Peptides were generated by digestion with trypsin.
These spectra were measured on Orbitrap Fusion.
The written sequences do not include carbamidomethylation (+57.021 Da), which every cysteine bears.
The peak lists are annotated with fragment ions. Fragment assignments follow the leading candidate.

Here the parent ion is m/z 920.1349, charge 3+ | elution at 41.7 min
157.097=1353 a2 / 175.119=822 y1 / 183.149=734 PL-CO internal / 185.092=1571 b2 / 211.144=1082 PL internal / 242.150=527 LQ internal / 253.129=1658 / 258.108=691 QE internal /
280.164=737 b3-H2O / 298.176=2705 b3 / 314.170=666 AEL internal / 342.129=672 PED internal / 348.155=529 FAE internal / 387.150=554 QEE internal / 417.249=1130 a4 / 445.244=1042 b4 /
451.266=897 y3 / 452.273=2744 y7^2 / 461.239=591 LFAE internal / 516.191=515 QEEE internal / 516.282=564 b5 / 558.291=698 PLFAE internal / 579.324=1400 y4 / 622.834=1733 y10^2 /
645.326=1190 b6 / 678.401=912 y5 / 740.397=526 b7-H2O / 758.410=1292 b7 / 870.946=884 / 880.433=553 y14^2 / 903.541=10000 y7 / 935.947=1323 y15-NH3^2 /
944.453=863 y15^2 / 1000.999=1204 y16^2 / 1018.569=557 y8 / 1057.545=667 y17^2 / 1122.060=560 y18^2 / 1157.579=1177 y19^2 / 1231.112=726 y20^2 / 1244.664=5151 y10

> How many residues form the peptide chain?
Peptide length = 23 residues.

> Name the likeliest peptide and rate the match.
1) SPLFAELLQEEEQPEDPKVQYLR - 99%